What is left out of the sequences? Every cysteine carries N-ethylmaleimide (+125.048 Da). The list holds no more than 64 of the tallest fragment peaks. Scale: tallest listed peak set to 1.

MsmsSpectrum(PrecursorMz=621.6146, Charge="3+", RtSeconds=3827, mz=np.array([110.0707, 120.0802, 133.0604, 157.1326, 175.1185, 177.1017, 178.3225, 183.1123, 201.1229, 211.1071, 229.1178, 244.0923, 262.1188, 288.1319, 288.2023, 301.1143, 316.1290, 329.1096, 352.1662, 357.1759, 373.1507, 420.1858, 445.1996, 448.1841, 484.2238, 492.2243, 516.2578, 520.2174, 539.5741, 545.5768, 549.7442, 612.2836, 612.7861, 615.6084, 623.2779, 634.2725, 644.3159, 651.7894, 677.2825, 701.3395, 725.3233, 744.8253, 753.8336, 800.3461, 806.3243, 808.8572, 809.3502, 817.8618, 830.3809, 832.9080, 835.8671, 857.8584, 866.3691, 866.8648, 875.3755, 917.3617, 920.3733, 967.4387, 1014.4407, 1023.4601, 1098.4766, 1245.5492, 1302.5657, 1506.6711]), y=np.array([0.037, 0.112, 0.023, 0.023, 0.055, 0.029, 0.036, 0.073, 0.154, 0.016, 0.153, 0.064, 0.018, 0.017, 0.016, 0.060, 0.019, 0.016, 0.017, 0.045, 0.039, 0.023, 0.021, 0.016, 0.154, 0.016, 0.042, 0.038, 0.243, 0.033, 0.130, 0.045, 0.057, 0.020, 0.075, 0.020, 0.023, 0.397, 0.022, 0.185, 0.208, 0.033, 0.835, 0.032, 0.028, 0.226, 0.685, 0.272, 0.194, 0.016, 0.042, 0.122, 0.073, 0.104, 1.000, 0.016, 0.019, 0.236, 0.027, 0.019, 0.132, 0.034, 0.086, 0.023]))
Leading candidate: IDQGFGFMHEGQCIR
Probability correct: 0.99
Formula: C81H119N23O24S2
Theoretical neutral mass: 1861.8240 Da
Explained intensity: 85%
Bond coverage: 14 of 14
Measured neutral mass: 1861.822 Da
Peak annotations:
| m/z | ion |
|---|---|
| 110.0707 | immonium H |
| 120.0802 | immonium F |
| 175.1185 | y(1)+ |
| 201.1229 | a(2)+ |
| 211.1071 | b(2)-H2O+ |
| 229.1178 | b(2)+ |
| 244.0923 | internal-DQ |
| 262.1188 | internal-GFG |
| 288.2023 | y(2)+ |
| 301.1143 | internal-DQG |
| 352.1662 | internal-FGF |
| 357.1759 | b(3)+ |
| 448.1841 | internal-DQGF |
| 484.2238 | y(7)++ |
| 516.2578 | y(3)+ |
| 545.5768 | y(13)+++ |
| 549.7442 | y(8)++ |
| 615.6084 | parent-H2O+++ |
| 623.2779 | y(9)++ |
| 644.3159 | y(4)+ |
| 651.7894 | y(10)++ |
| 701.3395 | y(5)+ |
| 725.3233 | y(11)++ |
| 744.8253 | y(12)-H2O++ |
| 753.8336 | y(12)++ |
| 808.8572 | y(13)-H2O++ |
| 809.3502 | y(13)-NH3++ |
| 817.8618 | y(13)++ |
| 830.3809 | y(6)+ |
| 866.3691 | y(14)-H2O++ |
| 866.8648 | y(14)-NH3++ |
| 875.3755 | y(14)++ |
| 967.4387 | y(7)+ |
| 1098.4766 | y(8)+ |
| 1245.5492 | y(9)+ |
| 1302.5657 | y(10)+ |
| 1506.6711 | y(12)+ |

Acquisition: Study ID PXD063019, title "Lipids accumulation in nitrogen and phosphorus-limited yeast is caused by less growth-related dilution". The study covers Yarrowia lipolytica and Rhodotorula toruloides. Sample details: strain: IFO0880; material: cells; method: label-free data-dependent acquisition, Orbitrap Fusion Lumos. Protein cleavage by trypsin. Acquired with HCD fragmentation.